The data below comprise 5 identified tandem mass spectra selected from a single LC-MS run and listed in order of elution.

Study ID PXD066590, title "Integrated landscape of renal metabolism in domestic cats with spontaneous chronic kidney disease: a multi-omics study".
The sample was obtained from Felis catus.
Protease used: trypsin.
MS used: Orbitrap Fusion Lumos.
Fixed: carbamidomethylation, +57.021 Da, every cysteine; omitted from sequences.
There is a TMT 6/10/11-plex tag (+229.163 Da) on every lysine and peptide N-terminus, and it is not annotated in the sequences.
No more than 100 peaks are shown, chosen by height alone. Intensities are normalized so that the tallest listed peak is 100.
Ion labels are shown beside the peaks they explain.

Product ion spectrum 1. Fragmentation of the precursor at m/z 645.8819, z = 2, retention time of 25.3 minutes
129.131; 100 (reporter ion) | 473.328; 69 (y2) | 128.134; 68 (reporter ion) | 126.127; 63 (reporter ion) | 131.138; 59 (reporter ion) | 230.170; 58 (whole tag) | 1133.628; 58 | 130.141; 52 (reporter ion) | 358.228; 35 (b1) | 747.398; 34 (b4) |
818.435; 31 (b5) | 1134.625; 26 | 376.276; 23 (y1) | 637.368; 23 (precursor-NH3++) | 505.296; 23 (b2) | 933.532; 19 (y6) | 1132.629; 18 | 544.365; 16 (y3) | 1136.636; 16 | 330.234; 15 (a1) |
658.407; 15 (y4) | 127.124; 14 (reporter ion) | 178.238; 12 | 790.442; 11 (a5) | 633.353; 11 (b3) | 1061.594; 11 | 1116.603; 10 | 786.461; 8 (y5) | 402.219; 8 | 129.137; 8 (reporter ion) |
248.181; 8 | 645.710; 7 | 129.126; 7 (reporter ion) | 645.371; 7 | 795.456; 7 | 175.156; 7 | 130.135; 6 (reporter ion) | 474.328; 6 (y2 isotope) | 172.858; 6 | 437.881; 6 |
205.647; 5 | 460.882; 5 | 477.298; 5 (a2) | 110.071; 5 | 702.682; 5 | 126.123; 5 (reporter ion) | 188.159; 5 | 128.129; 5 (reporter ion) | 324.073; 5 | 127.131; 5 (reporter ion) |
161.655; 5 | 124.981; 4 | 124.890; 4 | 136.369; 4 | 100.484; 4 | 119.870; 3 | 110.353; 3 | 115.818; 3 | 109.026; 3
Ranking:
- QFQNAPK | 0.99

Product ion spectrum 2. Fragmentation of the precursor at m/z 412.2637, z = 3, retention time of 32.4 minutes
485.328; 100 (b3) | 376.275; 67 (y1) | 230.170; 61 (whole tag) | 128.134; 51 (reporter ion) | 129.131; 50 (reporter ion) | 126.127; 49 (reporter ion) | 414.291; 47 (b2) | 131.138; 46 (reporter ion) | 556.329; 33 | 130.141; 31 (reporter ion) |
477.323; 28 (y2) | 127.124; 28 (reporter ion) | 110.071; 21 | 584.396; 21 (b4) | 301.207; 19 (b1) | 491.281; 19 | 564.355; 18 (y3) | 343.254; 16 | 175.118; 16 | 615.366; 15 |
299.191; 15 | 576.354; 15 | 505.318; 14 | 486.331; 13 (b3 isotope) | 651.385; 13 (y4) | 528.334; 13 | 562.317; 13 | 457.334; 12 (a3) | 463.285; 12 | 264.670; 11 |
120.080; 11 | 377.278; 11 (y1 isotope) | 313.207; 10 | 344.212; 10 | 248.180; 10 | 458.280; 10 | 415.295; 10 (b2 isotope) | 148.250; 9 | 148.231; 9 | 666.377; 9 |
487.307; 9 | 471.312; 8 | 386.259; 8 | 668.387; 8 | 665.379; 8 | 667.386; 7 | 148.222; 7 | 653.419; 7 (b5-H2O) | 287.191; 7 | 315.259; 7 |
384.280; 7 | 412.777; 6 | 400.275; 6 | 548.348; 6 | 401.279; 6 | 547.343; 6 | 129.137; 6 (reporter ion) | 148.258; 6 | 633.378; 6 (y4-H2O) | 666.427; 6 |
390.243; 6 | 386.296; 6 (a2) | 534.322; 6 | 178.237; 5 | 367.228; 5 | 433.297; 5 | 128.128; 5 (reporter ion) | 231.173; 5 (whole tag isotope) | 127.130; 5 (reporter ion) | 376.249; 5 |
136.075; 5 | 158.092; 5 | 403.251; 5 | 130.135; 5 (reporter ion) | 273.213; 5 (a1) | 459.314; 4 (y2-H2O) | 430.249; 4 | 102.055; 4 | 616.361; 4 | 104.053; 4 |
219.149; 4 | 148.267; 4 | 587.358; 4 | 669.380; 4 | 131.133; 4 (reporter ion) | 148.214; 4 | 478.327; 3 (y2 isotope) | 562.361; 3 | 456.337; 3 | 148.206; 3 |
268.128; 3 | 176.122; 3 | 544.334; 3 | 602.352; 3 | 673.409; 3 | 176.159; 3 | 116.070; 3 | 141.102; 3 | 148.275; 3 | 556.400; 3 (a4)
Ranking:
- ALAVSSTK | 0.99

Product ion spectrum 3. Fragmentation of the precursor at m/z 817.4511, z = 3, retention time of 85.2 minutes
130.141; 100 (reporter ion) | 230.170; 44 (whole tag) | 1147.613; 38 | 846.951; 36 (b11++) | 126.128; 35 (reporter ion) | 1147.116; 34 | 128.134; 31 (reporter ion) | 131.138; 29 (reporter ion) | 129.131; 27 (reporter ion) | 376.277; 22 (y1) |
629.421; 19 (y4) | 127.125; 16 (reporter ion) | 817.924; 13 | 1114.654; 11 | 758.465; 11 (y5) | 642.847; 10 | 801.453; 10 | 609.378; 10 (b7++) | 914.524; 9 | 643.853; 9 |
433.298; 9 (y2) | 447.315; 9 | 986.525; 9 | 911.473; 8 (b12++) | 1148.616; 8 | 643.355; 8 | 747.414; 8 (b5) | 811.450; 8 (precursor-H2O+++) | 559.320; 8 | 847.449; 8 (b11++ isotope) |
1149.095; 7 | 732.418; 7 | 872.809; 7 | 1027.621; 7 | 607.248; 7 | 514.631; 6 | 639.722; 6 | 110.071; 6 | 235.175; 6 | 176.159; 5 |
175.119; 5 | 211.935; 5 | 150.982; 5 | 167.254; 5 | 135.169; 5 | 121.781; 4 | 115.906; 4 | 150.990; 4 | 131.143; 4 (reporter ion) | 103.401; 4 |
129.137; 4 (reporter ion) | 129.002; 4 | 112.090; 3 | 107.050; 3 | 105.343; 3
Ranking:
- STISEIKECADEPVGK | 0.90

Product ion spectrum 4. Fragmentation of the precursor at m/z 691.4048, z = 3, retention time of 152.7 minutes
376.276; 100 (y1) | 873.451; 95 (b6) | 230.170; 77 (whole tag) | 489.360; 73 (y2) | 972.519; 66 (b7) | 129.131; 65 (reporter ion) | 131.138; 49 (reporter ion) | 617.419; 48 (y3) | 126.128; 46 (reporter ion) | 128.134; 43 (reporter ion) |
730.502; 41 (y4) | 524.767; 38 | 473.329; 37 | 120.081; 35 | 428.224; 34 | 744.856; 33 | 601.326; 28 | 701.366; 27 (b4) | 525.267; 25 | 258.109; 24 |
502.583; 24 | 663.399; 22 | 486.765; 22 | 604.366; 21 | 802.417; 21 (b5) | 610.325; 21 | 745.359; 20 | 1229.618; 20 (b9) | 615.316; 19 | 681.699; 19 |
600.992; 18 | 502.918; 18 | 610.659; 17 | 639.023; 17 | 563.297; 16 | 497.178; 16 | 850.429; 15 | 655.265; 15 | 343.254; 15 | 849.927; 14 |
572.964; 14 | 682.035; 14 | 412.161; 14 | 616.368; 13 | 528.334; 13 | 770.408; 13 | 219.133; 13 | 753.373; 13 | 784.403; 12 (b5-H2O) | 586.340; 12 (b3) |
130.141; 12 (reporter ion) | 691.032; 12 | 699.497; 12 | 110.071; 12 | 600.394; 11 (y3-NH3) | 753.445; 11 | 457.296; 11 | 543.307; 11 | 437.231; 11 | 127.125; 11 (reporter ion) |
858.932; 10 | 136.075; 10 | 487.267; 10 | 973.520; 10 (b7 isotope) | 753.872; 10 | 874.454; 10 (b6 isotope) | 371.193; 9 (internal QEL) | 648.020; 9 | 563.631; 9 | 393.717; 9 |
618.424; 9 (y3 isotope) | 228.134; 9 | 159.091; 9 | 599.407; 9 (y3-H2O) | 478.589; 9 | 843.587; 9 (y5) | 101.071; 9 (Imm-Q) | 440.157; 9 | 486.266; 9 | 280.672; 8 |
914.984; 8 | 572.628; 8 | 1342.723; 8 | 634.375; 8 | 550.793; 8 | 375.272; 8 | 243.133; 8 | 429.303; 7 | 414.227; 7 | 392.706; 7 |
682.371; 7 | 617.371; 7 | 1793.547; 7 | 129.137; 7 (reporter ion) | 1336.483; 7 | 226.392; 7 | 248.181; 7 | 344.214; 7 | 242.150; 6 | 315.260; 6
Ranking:
- EQVDTAVQELLQLK | 0.99

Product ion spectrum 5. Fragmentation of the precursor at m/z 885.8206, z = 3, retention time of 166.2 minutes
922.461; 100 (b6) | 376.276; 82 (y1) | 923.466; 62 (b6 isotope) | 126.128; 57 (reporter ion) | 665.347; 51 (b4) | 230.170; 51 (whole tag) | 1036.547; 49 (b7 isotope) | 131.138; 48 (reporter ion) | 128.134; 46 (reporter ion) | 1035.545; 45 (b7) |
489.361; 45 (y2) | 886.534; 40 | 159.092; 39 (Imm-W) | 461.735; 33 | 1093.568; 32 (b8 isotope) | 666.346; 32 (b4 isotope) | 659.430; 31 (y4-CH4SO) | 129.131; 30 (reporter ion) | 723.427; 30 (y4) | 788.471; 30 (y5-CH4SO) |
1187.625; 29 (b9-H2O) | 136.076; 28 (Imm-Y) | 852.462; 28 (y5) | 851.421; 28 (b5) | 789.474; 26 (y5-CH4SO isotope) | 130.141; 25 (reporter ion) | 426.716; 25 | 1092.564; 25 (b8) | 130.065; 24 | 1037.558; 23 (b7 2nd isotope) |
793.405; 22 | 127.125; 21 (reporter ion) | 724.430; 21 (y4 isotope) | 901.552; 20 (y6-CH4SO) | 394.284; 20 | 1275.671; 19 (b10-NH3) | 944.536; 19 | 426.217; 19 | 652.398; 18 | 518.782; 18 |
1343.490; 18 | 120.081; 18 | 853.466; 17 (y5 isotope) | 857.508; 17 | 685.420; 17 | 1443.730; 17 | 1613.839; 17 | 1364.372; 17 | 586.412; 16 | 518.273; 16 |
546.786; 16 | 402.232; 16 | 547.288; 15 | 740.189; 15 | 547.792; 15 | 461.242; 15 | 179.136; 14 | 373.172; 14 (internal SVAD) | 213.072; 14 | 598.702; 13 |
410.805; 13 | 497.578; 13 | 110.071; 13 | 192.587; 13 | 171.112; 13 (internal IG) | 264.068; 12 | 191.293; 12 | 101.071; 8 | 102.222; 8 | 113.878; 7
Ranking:
- GYTNWAIGLSVADLIESM(+15.99)LK | 0.90